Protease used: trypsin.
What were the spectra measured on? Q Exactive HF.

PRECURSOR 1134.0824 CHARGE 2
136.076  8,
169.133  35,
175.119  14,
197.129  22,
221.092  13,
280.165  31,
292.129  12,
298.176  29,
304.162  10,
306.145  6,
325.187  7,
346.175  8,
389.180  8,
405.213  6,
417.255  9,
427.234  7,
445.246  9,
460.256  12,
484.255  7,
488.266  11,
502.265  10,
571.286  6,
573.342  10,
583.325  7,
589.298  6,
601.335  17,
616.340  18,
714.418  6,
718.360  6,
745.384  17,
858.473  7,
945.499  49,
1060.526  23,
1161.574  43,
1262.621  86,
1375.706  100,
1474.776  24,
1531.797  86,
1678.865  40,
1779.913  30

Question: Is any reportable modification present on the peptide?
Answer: No, there is none to report.

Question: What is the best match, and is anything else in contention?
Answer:
#1 YGAPVTFGVLTTDSIEQAIER (prob. 0.99)

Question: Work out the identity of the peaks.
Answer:
136.076  imm(Y)
169.133  int(PV-CO)
175.119  y1
197.129  int(PV)
221.092  b2
280.165  int(PVT-H2O)
292.129  b3
298.176  int(PVT)
304.162  y2
306.145  int(TFG)
325.187  int(GAPV)
389.180  b4
405.213  int(VTFG)
445.246  int(PVTF)
502.265  int(PVTFG)
571.286  b6-H2O
589.298  b6
601.335  int(PVTFGV)
616.340  y5
718.360  b7-H2O
745.384  y6
858.473  y7
945.499  y8
1060.526  y9
1161.574  y10
1262.621  y11
1375.706  y12
1474.776  y13
1531.797  y14
1678.865  y15

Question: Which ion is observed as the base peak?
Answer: The annotation at m/z 1375.706 is y12, which stands for the last 12 residues (LTTDSIEQAIER), charge 1+.

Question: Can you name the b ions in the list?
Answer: b2, b3, b4 and b6.

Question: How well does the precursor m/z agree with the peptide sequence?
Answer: The m/z calculates to 1134.0813, so the error is +0.9 ppm.